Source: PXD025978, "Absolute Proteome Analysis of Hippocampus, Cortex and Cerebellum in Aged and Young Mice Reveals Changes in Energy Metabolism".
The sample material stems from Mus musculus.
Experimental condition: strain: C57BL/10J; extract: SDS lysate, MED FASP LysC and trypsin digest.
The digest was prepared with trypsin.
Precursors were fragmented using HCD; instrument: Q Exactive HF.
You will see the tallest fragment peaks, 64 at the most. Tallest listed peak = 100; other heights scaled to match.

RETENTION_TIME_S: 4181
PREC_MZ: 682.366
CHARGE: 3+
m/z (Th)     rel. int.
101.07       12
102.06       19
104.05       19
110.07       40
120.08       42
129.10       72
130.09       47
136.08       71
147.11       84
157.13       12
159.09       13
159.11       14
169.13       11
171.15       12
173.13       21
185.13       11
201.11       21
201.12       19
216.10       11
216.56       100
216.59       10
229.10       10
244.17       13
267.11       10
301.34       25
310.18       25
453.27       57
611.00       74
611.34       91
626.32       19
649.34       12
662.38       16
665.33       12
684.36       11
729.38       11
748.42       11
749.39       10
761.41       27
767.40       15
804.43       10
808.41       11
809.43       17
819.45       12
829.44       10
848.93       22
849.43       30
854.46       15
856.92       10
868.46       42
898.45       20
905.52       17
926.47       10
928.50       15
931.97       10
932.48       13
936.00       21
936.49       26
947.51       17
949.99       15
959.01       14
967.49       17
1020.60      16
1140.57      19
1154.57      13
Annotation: y1 +K = 147.11 | y2 +Y = 310.18 | y7 = 905.52 | y7^2 = 453.27 | y13^2 = 809.43 | y15^3 +GR = 611.00 | y16^3 +N[+0.9840] = 649.34 | b7 = 767.40 | b8 +M = 898.45 | b10 +IE = 1140.57 | b14^2 = 804.43 | b15^2 +Q = 868.46 | b16^2 +Y = 949.99 | y1-H2O = 129.10 | y1-NH3 = 130.09 | b7-H2O = 749.39 | imm(Q) = 101.07 | imm(E) = 102.06 | imm(M) = 104.05 | imm(Y) = 136.08 | y15^3 isotope = 611.34
Possible identities:
- VN[+0.9840]GRPLEMIEPRTLQYK, 40%
Measured neutral mass: 2044.076 Da